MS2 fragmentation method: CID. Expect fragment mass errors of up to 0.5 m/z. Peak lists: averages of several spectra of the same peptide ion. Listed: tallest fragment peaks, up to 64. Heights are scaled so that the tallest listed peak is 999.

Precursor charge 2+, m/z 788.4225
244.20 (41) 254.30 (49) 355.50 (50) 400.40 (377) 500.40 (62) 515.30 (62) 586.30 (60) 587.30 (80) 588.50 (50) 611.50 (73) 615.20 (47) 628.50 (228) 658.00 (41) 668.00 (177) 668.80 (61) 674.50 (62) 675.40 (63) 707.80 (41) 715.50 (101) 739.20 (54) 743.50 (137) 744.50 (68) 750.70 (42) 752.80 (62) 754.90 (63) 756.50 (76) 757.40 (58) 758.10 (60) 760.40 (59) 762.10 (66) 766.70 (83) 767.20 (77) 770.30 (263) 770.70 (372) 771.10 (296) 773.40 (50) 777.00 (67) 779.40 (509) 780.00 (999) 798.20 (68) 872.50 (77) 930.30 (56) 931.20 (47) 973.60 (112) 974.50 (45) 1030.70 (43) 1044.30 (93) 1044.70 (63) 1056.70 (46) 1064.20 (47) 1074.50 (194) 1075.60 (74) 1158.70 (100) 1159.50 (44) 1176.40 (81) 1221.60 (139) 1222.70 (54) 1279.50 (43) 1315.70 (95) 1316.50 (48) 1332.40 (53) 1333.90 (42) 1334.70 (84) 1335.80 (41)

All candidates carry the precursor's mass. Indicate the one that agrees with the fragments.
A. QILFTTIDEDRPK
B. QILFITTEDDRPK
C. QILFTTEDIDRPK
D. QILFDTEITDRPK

Option: C; peptide: QILFTTEDIDRPK.

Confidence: 0.99
Peak annotations: 244.20 -> y_2; 400.40 -> y_3; 515.30 -> y_4; 628.50 -> y_5; 743.50 -> y_6; 872.50 -> y_7; 973.60 -> y_8; 1074.50 -> y_9; 1221.60 -> y_10; 1334.70 -> y_11; 668.00 -> y_11 2+; 1176.40 -> b_10; 1056.70 -> y_9-H2O; 586.30 -> b_5-NH3; 1044.70 -> b_9-NH3; 1158.70 -> b_10-H2O; 1315.70 -> b_11-NH3; 715.50 -> b_12 2+ or y_12-H2O 2+; 779.40 -> prec-H2O 2+; 744.50 -> y_6 M+1; 974.50 -> y_8 M+1; 1075.60 -> y_9 M+1; 1222.70 -> y_10 M+1; 1316.50 -> b_11-NH3 M+1; 1335.80 -> y_11 M+1